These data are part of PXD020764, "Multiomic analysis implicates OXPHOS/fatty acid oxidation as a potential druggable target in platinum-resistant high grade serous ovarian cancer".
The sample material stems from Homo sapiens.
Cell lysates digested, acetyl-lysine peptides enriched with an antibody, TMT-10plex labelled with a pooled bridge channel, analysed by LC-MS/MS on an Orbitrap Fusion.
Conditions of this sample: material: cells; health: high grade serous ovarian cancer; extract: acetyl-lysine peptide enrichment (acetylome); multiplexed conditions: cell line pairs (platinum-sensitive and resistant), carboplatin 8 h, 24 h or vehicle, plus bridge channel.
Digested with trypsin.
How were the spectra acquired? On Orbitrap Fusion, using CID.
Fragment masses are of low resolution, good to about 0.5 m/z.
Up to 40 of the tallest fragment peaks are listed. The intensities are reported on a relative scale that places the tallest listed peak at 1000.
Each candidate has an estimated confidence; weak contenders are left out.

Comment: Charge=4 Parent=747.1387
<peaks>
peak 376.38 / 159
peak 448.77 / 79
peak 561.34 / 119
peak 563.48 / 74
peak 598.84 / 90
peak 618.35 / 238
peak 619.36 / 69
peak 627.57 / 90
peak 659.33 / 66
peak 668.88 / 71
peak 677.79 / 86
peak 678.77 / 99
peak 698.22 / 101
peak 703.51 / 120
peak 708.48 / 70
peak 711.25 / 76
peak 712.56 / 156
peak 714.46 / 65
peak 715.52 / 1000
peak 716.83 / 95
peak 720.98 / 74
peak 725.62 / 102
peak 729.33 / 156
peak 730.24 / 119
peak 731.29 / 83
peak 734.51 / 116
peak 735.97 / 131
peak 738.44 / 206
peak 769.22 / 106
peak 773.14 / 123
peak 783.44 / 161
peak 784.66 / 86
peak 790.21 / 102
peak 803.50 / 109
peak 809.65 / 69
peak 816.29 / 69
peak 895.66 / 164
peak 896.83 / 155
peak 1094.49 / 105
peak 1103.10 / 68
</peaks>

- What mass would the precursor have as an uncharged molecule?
  The neutral mass is 2984.526 Da, from (m/z − 1.00728) × 4.

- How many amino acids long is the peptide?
  Length: 25 residues.

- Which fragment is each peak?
  y_1 376.38 | b_6++ 448.77 | y_3 561.34 | b_9++ 563.48 | b_10++ 598.84 | y_4 618.35 | y_4 isotope 619.36 | b_11++ 627.57 | y_10++ 659.33 | b_12-H2O++ 668.88 | b_12++ 677.79 | b_13-H2O++ 712.56 | y_12++ 773.14 | b_5 783.44 | y_13++ 816.29 | y_15++ 895.66 | b_20-NH3++ or b_20-H2O++ 1094.49 | b_20++ 1103.10

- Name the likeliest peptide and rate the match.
  [TMT6plex]-QIAAK[Acetyl]IGGDAGTSLNSNDYGYGGQK[TMT6plex]
Certainty: 0.99

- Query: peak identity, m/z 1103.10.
  m/z 1103.10 is b_20++: the first 20 residues (QIAAKIGGDAGTSLNSNDYG), charge 2+.

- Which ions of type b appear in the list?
  b5, b6, b9, b10, b11, b12 and b20.

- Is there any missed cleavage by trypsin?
  No site was missed.

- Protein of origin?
  Far upstream element-binding protein 1 (FUBP1, Q96AE4), residues 40 to 64.